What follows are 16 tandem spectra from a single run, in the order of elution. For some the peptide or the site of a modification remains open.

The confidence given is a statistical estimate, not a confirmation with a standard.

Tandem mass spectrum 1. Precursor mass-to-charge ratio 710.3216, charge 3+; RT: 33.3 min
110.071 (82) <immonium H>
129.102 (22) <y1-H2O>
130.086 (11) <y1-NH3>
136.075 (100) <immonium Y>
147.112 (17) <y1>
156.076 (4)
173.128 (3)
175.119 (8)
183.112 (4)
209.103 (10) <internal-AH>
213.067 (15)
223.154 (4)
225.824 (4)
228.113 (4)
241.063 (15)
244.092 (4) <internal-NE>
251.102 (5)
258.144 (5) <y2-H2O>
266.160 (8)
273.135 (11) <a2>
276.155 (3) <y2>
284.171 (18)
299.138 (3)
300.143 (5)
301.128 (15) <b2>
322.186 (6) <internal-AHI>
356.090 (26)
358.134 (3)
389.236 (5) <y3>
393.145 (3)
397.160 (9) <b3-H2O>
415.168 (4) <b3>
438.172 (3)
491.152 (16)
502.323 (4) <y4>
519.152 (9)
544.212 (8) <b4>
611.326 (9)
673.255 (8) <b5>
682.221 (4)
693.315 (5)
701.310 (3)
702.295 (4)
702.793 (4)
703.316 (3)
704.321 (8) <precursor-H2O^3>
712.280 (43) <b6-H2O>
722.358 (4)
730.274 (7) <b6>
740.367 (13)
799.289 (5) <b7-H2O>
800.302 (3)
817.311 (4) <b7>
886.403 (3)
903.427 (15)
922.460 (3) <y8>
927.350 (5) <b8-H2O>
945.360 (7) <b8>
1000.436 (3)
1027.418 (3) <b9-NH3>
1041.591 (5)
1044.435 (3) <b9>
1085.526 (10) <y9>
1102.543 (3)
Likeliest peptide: HYNEEGSQVYN(-nh3)DAHILEK (confidence 70%)

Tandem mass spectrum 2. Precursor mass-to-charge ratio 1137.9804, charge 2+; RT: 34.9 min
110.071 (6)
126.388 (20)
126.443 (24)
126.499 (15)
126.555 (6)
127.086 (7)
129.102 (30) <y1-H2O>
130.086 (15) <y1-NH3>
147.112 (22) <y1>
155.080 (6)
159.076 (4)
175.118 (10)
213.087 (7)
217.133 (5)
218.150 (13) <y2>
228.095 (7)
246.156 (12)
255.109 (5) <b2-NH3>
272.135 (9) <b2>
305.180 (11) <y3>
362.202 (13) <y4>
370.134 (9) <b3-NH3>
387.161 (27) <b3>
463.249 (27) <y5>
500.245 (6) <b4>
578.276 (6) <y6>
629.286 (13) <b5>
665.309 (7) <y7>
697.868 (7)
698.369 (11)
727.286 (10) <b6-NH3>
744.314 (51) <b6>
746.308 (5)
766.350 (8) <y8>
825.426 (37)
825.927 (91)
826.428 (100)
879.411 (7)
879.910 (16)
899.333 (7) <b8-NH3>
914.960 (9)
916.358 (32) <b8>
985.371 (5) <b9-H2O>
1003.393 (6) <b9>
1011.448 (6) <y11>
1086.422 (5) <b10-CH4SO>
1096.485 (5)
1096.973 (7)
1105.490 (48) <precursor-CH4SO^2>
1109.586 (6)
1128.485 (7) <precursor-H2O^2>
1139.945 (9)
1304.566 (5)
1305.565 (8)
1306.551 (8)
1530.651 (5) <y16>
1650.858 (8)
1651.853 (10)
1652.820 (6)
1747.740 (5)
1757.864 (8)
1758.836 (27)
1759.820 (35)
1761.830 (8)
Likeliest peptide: RDDIEDGDSM(ox)ISSATSDTGSAK picked at isotope +1 (confidence 99%)
PTMs: oxidation on M10

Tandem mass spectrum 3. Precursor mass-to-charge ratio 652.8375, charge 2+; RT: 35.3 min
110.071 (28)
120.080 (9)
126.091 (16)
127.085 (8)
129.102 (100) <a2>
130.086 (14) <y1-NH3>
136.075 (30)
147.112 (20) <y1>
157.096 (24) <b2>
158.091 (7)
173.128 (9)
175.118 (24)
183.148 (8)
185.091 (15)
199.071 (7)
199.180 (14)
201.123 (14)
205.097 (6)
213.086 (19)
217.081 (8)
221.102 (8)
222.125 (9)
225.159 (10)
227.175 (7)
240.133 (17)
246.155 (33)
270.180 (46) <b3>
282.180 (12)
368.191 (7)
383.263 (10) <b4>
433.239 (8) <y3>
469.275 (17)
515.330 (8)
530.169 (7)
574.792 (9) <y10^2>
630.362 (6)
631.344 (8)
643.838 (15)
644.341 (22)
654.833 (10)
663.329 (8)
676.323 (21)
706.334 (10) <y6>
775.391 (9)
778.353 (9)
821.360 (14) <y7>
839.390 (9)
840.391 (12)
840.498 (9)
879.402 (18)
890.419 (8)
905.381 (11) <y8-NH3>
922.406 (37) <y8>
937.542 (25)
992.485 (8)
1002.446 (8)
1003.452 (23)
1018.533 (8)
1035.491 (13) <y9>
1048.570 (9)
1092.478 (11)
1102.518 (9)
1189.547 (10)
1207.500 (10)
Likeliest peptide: GVLLTDGSEK(carb)DK (confidence 85%)
PTMs: carbamylation on K10

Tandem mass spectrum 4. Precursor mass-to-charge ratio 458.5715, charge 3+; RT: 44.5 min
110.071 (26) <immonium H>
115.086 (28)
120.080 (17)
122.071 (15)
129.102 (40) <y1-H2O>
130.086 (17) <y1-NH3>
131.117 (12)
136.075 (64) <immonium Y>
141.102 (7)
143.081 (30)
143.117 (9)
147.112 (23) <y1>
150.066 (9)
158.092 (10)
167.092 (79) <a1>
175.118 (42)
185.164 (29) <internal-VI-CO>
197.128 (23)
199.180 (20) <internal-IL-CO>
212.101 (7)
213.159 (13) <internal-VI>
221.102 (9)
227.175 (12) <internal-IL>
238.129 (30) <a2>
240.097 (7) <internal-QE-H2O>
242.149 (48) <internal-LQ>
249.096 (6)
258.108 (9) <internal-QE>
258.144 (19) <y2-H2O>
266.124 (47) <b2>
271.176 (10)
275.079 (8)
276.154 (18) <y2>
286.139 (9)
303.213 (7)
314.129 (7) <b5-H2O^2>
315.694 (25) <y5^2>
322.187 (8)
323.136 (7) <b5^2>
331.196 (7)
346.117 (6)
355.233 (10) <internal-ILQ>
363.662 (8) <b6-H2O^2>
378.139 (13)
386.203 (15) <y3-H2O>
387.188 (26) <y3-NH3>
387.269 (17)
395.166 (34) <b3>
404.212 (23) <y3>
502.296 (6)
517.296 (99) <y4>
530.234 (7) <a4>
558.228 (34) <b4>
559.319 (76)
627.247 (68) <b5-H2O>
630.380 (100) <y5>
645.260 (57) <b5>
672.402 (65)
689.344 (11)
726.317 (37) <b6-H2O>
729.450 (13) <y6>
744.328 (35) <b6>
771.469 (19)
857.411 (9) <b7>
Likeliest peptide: H(cam)AEYSVILQEK (confidence 45%) / (cam)-HAEYSVILQEK (confidence 25%)
Positional isomers that this scan does not fully resolve.

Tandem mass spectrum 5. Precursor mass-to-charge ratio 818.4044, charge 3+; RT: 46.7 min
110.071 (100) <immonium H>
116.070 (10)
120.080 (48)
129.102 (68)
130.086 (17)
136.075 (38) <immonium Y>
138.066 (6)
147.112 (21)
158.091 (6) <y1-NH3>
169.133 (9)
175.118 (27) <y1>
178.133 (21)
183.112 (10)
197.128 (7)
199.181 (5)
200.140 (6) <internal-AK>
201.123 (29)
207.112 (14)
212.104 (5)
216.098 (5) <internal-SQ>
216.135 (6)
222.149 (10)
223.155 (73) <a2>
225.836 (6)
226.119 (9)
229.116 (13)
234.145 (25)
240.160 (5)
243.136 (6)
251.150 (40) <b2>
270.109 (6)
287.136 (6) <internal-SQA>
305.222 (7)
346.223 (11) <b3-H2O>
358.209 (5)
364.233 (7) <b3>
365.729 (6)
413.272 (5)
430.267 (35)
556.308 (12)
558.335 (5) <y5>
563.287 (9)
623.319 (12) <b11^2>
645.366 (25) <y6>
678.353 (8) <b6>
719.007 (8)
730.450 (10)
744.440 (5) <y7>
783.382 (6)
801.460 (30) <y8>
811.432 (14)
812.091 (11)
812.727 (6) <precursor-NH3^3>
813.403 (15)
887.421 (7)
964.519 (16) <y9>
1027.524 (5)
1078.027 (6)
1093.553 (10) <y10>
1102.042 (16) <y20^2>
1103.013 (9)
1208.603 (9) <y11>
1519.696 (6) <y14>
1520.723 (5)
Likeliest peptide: HIIENAKQDVD(-h2o)DEYGVSQALAR (confidence 45%) / HIIENAKQD(-h2o)VDDEYGVSQALAR (confidence 45%)
Positional isomers that this scan does not fully resolve.

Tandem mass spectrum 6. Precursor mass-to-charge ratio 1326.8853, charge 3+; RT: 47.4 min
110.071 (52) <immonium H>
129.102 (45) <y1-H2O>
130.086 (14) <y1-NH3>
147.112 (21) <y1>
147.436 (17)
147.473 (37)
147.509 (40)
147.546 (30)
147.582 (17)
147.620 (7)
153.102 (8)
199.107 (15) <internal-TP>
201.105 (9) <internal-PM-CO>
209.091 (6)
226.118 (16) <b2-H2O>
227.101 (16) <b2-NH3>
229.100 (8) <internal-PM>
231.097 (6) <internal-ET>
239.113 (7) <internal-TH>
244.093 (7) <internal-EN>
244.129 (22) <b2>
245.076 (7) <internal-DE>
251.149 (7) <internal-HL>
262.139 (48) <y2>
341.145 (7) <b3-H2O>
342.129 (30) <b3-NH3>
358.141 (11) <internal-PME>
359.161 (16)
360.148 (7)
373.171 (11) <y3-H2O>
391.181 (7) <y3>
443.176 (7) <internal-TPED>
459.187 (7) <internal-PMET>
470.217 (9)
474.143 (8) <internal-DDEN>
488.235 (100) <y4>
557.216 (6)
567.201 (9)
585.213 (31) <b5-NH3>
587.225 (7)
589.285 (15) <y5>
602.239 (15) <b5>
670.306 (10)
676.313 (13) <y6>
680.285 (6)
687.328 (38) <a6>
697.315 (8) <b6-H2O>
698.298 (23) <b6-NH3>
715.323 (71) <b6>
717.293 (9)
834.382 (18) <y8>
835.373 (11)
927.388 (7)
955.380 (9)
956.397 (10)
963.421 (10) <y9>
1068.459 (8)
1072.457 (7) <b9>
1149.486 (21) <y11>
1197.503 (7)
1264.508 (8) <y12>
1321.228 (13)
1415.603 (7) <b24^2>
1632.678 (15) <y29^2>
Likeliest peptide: KDDENIPMETEETHLEETTESQQN(deam)GEEGTSTPEDK (confidence 90%)
PTMs: deamidation on N24

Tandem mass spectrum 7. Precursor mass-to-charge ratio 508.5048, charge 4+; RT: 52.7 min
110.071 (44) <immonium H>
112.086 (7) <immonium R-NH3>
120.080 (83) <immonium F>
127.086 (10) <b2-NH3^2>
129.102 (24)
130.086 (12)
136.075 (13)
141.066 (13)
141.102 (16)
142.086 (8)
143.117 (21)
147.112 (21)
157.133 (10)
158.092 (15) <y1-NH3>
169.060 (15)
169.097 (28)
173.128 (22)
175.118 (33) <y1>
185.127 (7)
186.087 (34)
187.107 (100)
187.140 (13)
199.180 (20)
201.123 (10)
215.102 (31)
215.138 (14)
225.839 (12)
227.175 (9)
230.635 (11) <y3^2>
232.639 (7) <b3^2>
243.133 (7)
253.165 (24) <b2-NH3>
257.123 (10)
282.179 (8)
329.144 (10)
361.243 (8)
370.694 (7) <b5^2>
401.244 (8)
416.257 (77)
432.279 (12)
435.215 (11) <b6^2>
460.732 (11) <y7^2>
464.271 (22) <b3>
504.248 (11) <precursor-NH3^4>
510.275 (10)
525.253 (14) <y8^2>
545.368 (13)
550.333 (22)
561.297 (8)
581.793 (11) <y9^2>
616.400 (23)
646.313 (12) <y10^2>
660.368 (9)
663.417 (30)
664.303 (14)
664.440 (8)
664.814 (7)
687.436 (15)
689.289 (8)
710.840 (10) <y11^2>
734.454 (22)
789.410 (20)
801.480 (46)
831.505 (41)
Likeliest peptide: LRH(cam)FEELETIMDRER (confidence 70%)

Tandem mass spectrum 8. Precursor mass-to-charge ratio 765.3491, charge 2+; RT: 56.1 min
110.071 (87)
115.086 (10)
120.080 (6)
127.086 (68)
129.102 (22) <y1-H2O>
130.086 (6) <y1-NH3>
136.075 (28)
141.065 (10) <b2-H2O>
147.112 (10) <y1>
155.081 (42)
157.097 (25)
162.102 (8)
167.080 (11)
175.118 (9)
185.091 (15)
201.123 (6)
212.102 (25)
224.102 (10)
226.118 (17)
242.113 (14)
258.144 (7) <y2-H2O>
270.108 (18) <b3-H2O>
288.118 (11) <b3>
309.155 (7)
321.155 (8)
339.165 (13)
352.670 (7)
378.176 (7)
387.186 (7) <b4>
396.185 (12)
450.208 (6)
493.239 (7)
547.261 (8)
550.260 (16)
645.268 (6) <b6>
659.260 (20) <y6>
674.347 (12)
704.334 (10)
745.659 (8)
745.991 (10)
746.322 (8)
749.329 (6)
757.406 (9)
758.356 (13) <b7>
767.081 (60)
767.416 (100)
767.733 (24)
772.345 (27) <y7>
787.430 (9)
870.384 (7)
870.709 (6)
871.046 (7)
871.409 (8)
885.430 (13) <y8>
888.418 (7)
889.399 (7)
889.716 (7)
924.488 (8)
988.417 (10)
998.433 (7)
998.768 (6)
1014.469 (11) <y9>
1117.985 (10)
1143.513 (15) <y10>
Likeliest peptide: ASEVEEILD(-h2o)GNDEK (confidence 35%) / ASEVEEILDGND(-h2o)EK (confidence 35%) / ASEVEEILDGNDE(-h2o)K (confidence 20%)
Positional isomers that this scan does not fully resolve.

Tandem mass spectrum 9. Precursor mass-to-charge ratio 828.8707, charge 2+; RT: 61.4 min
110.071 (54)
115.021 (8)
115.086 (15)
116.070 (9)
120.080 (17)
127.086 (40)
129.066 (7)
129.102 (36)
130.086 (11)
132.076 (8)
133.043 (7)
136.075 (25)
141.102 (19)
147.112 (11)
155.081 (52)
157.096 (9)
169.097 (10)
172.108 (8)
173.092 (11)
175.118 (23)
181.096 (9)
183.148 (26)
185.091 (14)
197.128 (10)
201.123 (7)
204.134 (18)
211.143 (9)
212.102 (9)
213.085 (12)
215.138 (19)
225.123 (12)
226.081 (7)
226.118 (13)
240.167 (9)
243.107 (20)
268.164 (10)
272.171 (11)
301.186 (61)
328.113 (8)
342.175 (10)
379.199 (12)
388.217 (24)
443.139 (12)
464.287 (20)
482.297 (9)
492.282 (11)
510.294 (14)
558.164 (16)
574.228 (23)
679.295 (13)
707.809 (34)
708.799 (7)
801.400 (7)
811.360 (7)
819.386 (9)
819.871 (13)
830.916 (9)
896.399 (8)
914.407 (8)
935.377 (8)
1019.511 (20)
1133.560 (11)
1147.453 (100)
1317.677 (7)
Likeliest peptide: unidentified

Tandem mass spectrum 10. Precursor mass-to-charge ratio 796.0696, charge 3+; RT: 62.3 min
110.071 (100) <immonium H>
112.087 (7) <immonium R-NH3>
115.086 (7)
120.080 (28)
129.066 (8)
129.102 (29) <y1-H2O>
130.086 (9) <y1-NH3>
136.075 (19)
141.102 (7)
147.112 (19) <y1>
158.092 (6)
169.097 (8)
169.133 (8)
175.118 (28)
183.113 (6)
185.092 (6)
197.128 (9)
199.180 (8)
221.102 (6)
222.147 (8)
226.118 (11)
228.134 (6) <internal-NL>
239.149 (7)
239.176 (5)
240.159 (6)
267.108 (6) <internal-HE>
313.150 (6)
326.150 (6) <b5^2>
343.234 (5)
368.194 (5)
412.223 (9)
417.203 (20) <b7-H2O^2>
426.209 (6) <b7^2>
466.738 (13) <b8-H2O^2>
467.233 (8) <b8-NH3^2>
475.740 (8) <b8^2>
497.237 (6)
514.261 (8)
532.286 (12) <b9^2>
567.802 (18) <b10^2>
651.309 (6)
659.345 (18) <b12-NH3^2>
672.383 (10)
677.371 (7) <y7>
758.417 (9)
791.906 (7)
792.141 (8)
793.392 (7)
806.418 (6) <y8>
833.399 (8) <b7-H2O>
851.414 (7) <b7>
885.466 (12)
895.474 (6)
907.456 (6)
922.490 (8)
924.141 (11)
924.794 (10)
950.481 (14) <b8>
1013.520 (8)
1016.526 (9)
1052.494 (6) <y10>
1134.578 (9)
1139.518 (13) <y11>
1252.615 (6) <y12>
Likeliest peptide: RHENNLSVLAISN(deam)MEASSTLAK (confidence 85%)
PTMs: deamidation on N13

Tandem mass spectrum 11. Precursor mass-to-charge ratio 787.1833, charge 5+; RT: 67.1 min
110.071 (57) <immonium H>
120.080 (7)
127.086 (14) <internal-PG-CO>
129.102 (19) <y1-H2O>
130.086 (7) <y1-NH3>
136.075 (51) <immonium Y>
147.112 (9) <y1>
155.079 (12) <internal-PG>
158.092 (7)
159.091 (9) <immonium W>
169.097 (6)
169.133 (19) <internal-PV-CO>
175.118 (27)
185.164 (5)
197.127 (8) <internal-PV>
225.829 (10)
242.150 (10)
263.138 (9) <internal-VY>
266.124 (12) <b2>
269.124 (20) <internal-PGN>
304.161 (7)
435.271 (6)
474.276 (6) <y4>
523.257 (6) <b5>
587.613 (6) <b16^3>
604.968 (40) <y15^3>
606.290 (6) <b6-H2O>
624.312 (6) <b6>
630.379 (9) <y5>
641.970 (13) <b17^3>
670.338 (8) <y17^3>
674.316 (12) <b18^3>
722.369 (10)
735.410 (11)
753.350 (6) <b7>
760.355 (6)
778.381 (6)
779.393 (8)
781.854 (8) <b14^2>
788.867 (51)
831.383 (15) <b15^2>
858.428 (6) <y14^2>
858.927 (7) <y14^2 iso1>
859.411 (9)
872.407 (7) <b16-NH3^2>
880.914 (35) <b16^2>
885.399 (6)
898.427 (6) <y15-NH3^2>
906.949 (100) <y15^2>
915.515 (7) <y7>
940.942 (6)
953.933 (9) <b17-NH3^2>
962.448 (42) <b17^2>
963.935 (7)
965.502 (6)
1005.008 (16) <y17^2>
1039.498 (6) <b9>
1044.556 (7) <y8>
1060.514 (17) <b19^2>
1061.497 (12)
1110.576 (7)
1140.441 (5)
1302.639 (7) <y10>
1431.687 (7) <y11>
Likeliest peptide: HQGTVTEDK(carb)NNASHVVYPVPGNLEEEEWVRPVMK (confidence 70%)

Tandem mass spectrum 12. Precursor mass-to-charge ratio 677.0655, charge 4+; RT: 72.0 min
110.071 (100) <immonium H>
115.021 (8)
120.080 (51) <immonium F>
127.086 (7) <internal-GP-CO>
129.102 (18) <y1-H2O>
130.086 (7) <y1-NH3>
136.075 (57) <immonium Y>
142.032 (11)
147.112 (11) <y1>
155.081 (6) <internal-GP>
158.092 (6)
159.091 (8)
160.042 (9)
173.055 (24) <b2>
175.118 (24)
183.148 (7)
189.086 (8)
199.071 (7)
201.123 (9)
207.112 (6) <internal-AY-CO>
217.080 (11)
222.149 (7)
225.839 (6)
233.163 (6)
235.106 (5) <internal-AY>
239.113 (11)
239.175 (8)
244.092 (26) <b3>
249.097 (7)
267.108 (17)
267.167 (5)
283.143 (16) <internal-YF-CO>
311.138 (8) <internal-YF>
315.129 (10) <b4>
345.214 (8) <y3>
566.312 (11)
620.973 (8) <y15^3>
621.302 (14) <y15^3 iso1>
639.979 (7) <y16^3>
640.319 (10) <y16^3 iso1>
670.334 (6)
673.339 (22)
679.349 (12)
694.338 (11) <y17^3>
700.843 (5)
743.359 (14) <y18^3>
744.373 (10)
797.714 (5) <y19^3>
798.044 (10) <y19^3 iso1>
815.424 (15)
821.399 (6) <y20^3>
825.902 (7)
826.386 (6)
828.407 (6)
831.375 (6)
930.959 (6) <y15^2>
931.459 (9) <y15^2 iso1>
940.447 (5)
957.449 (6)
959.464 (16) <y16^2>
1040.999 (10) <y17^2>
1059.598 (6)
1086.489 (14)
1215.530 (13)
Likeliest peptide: DGAAYFYGPIFIHPEETEH(cam)EPTK (confidence 15%) / DGAAYFYGPIFIH(cam)PEETEHEPTK (confidence 10%)
Positional isomers that this scan does not fully resolve.

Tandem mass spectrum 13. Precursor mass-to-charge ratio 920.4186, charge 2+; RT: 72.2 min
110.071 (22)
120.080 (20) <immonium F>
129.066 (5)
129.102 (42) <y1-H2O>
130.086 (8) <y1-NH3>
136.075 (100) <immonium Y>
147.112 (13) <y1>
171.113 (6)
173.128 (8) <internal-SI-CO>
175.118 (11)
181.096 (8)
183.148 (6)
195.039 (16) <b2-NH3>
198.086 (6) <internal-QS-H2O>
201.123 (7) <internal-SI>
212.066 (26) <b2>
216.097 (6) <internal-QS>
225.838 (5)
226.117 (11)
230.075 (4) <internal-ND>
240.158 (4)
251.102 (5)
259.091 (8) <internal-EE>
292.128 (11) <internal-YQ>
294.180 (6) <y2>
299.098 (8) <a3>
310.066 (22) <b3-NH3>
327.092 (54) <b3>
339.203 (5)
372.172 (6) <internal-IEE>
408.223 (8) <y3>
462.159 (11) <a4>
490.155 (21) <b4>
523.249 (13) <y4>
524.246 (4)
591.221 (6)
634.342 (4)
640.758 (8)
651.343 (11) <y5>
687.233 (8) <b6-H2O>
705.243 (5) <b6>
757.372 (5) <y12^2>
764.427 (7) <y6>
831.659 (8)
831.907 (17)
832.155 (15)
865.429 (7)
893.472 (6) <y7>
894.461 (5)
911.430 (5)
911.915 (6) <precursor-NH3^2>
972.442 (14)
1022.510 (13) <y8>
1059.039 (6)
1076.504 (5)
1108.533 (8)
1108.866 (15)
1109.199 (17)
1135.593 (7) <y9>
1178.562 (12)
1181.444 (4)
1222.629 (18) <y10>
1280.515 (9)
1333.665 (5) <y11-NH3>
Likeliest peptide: N(-nh3)NDYQSIEELKDNFK (confidence 35%) / NN(-nh3)DYQSIEELKDNFK (confidence 35%)
Positional isomers that this scan does not fully resolve.

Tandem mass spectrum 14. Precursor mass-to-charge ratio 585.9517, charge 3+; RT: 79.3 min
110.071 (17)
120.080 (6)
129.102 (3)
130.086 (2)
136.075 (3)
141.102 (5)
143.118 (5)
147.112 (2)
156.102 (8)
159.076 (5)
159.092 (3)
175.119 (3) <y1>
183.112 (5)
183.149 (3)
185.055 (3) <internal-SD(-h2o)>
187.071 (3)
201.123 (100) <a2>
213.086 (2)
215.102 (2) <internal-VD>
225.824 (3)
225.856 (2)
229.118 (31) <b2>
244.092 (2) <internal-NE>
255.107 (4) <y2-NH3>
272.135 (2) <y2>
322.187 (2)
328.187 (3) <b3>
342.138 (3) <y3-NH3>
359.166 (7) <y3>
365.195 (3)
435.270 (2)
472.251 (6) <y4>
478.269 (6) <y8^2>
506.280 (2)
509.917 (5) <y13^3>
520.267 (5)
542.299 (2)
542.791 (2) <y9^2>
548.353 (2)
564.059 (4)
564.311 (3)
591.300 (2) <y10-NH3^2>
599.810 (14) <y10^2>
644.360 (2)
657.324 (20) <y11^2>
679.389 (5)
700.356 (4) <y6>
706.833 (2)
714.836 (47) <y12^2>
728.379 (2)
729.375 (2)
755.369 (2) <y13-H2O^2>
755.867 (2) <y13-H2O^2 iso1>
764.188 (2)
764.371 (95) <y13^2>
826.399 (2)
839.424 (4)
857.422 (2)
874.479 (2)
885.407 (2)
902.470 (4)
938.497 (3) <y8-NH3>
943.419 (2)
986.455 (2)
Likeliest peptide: DIVDDNEVRDLISD(-h2o)R (confidence 85%)
PTMs: dehydration on D14

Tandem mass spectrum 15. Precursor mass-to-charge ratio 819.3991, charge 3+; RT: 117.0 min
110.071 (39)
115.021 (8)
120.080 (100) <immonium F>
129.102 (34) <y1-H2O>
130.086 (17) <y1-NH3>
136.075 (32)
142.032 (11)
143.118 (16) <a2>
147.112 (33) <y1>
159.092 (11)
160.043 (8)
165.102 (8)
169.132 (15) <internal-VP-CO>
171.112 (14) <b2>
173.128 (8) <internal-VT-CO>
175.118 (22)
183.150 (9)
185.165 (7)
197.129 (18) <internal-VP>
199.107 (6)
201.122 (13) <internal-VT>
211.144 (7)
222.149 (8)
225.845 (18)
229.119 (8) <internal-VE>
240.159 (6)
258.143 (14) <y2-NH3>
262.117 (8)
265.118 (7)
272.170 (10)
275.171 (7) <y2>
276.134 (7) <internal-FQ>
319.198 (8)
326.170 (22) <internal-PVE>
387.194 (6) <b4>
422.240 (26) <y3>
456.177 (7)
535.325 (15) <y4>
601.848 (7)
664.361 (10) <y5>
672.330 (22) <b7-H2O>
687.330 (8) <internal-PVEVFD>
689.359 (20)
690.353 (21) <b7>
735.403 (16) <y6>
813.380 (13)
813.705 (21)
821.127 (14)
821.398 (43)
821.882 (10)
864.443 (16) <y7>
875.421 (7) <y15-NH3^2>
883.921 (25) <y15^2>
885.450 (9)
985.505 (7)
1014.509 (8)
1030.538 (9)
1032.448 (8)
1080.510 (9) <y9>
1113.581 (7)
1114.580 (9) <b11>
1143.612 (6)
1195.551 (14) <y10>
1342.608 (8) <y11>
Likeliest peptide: AVTN(deam)FGVPVEVFDSEEAEIFQK (confidence 60%) / AVTNFGVPVEVFDSEEAEIFQK picked at isotope +1 (confidence 35%)
Deamidation and a 13C precursor both add about 1 Da.

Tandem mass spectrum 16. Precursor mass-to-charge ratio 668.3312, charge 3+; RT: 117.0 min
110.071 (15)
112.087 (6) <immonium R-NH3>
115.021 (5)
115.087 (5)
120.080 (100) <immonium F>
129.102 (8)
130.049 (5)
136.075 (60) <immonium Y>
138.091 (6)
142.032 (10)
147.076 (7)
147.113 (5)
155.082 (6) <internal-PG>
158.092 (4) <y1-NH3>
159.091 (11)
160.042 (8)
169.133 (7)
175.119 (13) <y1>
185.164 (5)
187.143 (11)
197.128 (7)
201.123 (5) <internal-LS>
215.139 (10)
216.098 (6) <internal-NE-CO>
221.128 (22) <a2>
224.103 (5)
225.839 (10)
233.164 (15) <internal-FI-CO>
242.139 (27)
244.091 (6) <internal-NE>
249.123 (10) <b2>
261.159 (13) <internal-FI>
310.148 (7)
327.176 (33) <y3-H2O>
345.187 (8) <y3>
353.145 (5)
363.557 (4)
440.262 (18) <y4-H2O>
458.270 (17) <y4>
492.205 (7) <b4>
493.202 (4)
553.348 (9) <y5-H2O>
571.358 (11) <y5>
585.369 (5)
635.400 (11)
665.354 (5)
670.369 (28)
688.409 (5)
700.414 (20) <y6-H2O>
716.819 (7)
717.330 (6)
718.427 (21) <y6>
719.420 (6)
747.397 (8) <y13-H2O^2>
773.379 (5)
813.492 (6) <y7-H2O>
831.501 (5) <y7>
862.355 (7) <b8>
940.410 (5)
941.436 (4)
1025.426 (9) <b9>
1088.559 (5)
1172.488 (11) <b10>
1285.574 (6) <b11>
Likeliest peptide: TFNEPGSEYFIFLLST(-h2o)R (confidence 50%) / TFNEPGSEYFIFLLS(-h2o)TR (confidence 40%)
Positional isomers that this scan does not fully resolve.

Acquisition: Species: Homo sapiens. Sample conditions: strain: Expi293F; material: purified recombinant PBAF complex bound to acetylated nucleosome; treatment: DSS cross-linking with ADP-BeF3. The protease here was trypsin. Data were collected with HCD fragmentation on Q Exactive.